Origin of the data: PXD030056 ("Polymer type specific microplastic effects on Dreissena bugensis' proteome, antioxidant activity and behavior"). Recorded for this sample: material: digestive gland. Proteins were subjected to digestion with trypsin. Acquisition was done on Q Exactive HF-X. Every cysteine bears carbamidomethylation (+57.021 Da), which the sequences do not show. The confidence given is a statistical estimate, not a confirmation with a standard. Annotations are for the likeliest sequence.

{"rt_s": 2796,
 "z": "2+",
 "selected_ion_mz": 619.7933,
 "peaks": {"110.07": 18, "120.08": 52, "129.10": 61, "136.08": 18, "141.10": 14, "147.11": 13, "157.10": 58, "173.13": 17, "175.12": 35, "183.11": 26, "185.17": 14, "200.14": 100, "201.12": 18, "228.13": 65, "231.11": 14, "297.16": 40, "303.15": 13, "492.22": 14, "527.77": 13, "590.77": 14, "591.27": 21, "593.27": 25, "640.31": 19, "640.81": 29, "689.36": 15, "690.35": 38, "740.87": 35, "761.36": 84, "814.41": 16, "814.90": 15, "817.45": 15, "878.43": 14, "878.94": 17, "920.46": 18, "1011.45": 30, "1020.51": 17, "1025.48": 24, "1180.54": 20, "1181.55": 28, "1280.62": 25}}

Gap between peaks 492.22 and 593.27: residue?
Observed difference: 101.05. Matching residue: threonine (T). Residue mass: 101.05.

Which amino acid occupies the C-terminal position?
Lysine [K].

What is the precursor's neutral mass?
With 1.00728 as the proton mass, (m/z − 1.00728) × 2 = 1237.572 Da.

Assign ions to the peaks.
147.11 [y1], 492.22 [y4], 593.27 [y5], 761.36 [y7], 1011.45 [y9], 228.13 [b2], 129.10 [y1-18], 297.16 [b3-18], 200.14 [a2], 136.08 [imm Y]

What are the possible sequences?
1. NISYPATGCQK (almost certain, 99%)